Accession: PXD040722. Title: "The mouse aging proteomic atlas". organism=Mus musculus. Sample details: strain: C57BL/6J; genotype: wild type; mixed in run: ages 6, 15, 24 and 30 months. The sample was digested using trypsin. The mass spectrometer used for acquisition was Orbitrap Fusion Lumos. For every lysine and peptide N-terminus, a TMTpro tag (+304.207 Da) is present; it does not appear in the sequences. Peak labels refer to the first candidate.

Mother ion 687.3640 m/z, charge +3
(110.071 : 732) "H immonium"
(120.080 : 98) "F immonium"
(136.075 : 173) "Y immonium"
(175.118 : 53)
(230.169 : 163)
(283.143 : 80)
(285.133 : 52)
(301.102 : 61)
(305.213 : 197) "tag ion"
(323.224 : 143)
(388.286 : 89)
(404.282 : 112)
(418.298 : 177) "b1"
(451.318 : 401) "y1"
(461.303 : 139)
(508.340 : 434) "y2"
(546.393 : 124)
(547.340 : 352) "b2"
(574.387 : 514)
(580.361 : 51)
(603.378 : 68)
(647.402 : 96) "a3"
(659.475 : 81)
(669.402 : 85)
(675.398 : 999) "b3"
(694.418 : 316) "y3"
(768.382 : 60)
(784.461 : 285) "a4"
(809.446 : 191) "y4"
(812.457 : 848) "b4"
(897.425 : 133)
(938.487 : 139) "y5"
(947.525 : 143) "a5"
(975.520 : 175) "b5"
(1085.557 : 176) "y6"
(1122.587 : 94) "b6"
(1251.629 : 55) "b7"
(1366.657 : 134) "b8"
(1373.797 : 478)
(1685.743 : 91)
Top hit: IEQHYFEDWGK [99%]
Elemental formula: C84[13C]14H140N18[15N]4O26 | Monoisotopic mass: 2059.0660 Da | Intensity explained: 71% | Bond coverage: 10 of 10 | Taxon: Mus musculus | Neutral mass: 2059.070 Da